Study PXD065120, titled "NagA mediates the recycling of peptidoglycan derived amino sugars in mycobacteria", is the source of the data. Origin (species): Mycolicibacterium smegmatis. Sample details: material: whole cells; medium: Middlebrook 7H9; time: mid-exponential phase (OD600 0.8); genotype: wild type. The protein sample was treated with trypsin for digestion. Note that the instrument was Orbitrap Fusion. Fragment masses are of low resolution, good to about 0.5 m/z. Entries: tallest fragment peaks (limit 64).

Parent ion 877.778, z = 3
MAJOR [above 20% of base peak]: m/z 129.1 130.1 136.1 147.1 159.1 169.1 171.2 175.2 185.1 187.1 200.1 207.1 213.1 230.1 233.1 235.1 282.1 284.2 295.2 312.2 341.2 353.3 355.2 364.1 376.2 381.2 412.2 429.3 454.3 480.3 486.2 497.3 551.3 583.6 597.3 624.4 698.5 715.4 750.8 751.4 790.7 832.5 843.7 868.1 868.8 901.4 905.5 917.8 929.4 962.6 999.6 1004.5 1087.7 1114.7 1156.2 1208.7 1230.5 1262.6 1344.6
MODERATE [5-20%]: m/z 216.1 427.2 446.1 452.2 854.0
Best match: AGPDIAVPALVIGNLADDAC(cam)TPSHTR (98%)
Mods: carbamidomethylation on C20
Molecular formula: C112H183N33O38S
Theoretical neutral mass: 2630.3122 Da
Matched intensity: 19%
Bond coverage: 11 of 25
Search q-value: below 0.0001
Protein match: Alpha/beta hydrolase fold protein (MSMEI_2029, I7FAC0)
Taxon: Mycolicibacterium smegmatis
Precursor neutral mass: 2630.312 Da
Peak labels:
m/z 129.1: b2
m/z 175.2: y1
m/z 207.1: y3++
m/z 341.2: b4
m/z 454.3: b5
m/z 497.3: a6
m/z 597.3: y5
m/z 624.4: b7
m/z 698.5: y6
m/z 905.5: b10
m/z 929.4: y8
m/z 1004.5: y19++ or b11
m/z 1230.5: y11